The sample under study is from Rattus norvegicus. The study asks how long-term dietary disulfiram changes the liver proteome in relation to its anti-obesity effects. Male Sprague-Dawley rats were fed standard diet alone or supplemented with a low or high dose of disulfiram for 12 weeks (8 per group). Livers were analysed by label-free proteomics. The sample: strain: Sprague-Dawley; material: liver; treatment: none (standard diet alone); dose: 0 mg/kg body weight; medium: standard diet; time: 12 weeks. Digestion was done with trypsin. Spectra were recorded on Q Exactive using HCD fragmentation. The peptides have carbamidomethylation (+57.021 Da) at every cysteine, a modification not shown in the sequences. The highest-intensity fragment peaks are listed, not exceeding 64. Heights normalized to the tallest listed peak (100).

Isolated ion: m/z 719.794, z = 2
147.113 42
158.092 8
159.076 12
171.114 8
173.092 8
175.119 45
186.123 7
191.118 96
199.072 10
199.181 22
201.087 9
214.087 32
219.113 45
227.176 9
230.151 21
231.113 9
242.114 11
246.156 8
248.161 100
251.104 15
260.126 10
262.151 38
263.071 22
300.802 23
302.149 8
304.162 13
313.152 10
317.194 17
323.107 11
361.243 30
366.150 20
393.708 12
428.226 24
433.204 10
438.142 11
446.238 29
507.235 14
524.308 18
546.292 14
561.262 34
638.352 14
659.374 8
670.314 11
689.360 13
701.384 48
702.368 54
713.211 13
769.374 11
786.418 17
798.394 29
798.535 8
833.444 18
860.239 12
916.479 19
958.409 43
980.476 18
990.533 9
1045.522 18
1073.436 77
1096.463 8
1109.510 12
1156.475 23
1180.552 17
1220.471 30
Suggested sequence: AFM[+15.9949]DCCNYITK 99%
Molecular formula: C60H91N15O20S3
Calculated monoisotopic mass: 1437.5727 Da
Intensity explained: 43%
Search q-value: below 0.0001
Precursor neutral mass: 1437.573 Da
Peaks accounted for:
- 147.113: y1
- 191.118: a2
- 219.113: b2
- 230.151: y2-H2O
- 248.161: y2
- 302.149: b3-CH4SO
- 361.243: y3
- 366.150: b3
- 438.142: int CNY
- 524.308: y4
- 638.352: y5
- 798.394: y6
- 958.409: y7
- 1073.436: y8
- 1156.475: y9-CH4SO
- 1220.471: y9
Probable co-eluting peptide: TGTAEM[+15.9949]SSILEER (2+), giving b2 159.076, y1 175.119, b3 260.126, y2 304.162, y3 433.204, y4 546.292, y5 659.374, y8 980.476, y9 1109.510, y10 1180.552